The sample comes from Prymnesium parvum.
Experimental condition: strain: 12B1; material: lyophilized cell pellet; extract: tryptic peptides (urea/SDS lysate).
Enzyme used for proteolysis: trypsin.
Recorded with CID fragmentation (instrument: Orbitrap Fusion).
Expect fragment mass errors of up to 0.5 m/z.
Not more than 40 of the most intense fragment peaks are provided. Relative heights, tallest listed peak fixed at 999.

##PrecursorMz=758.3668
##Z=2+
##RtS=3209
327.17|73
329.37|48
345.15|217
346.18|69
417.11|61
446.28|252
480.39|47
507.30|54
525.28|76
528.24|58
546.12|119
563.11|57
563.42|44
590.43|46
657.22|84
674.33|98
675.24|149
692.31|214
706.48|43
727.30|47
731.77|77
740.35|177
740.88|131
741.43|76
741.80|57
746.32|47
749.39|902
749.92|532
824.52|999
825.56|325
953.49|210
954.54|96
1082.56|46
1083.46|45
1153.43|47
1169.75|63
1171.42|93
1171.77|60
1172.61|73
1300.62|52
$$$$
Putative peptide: QSMSEEPPALTPTK
ID confidence: firm, 99%
Close rivals: none in contention
Modified residues: none | Source protein: Calmodulin (AB1Y20_018099, A0AB34JND5) | Protein positions: 502-515 | Species: Prymnesium parvum | Neutral mass: 1514.719 Da | Stretches of unproven order: Q1-S2, P8-L10, P12-K14
Explained peaks: 327.17 [y3-H2O] | 345.15 [y3] | 417.11 [b4-NH3] | 446.28 [y4] | 546.12 [b5-NH3] | 563.11 [b5] | 674.33 [b6-H2O] | 675.24 [b6-NH3] | 692.31 [b6] | 727.30 [y7] | 749.39 [parent-H2O++] | 824.52 [y8] | 825.56 [y8 isotope] | 953.49 [y9] | 954.54 [y9 isotope] | 1082.56 [y10] | 1153.43 [b11-H2O] | 1169.75 [y11] | 1171.42 [b11] | 1300.62 [y12]